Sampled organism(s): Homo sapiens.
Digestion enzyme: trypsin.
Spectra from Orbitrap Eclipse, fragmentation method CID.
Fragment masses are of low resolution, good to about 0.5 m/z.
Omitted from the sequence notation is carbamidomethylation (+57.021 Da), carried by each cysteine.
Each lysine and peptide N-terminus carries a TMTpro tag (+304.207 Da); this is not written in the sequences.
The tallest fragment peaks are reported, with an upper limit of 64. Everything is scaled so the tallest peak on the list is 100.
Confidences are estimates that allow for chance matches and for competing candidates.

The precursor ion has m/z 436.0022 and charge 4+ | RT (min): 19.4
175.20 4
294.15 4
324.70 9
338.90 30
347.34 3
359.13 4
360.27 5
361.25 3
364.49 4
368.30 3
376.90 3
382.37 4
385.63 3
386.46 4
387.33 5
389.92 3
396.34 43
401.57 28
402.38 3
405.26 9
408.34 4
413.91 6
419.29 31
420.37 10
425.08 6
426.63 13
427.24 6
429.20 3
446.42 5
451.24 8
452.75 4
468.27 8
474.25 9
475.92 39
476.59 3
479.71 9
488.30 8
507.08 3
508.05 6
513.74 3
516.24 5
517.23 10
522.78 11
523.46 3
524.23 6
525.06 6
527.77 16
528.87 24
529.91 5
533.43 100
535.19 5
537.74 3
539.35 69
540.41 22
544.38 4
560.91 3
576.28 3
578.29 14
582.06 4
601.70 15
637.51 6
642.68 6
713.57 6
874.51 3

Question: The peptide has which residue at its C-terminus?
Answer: Arginine [R].

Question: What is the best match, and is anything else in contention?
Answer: YAHDLKTER
Probability: 0.99

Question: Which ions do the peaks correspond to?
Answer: {"175.20": "y1+", "338.90": "b3++", "396.34": "b4++", "405.26": "y3+", "419.29": "y4++", "452.75": "b5++", "468.27": "b1+", "475.92": "y5++", "533.43": "y6++", "539.35": "b2+", "540.41": "b2+ isotope", "601.70": "y7++", "637.51": "y8++"}

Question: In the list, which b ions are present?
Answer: b1, b2, b3, b4 and b5.